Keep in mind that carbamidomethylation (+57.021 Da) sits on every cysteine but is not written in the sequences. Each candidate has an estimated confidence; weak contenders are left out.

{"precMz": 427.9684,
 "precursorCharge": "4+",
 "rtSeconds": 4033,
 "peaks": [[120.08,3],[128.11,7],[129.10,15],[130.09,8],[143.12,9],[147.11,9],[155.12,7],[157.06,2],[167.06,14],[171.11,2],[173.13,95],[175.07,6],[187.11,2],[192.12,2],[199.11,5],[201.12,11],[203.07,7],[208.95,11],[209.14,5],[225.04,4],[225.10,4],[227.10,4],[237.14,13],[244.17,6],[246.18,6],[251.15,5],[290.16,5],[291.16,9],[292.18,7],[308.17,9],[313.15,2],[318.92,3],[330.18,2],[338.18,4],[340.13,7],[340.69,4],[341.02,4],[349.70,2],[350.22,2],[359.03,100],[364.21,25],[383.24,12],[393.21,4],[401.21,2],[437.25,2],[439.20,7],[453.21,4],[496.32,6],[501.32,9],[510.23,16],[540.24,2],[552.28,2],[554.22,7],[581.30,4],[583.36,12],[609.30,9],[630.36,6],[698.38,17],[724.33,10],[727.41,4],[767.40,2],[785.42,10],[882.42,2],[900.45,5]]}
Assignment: TVAVHSDVDSN(deam)SLHVK
ID confidence: 99%
Formula: C72H117N21O27; Calculated mass: 1707.8428 Da; Error: +1.0 ppm; Matched intensity: 44%; Organism: Caenorhabditis elegans
Explained peaks:
* 173.13 = a(2)
* 698.38 = y(6)
* 129.10 = y(1)-H2O
* 583.36 = y(5)
* 383.24 = y(3)
* 201.12 = b(2)
* 785.42 = y(7)
* 147.11 = y(1)
* 308.17 = int AVH
* 130.09 = y(1)-NH3
* 340.13 = int HSD
* 439.20 = int VHSD
* 292.18 = y(5)²⁺
* 496.32 = y(4)
* 244.17 = a(3)
* 246.18 = y(2)
* 900.45 = y(8)
* 393.21 = y(7)²⁺
* 453.21 = int N(deam)SLH
* 338.18 = int SLH
* 340.69 = y(6)-H2O²⁺
* 767.40 = y(7)-H2O
* 192.12 = y(3)²⁺
* 349.70 = y(6)²⁺
* 437.25 = int SLHV

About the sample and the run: Species: Caenorhabditis elegans. Sample conditions: material: whole animals, neuronal proteins labelled by TurboID; genotype: pan-neuronal pkc-1(A160E) gain of function; pan-neuronal TurboID; time: young adult; extract: streptavidin-enriched proteins, total peptides. The protease used was trypsin. Tandem mass spectra were obtained on Q Exactive HF by means of HCD fragmentation.